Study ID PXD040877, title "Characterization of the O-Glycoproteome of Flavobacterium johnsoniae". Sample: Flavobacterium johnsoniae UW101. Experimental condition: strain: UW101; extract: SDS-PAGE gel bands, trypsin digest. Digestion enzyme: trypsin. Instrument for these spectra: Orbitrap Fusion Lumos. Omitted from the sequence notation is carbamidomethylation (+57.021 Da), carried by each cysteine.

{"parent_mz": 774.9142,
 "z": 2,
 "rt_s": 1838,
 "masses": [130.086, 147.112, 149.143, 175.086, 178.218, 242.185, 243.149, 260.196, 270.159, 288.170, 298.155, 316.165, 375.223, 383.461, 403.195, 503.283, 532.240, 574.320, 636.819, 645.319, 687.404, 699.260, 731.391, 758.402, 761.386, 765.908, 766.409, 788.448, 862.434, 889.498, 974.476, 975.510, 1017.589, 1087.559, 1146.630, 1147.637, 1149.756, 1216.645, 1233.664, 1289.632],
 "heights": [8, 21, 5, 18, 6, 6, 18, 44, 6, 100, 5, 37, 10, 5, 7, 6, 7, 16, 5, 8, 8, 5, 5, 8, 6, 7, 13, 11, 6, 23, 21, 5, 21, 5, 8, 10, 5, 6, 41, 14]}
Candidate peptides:
1) W[+15.9949]LSEKTTLAQDIK, probability 0.75
Neutral mass: 1547.814 Da
Peak identities: 130.086 y1-NH3; 147.112 y1; 175.086 a1; 242.185 y2-H2O; 260.196 y2; 288.170 a2; 298.155 b2-H2O; 316.165 b2; 375.223 y3; 403.195 b3; 503.283 y4; 532.240 b4; 574.320 y5; 645.319 b11²⁺; 687.404 y6; 761.386 b6; 765.908 parent-H2O²⁺; 766.409 parent-NH3²⁺; 788.448 y7; 862.434 b7; 889.498 y8; 975.510 b8; 1017.589 y9; 1146.630 y10; 1147.637 y10+i; 1216.645 y11-NH3; 1233.664 y11; 1289.632 b11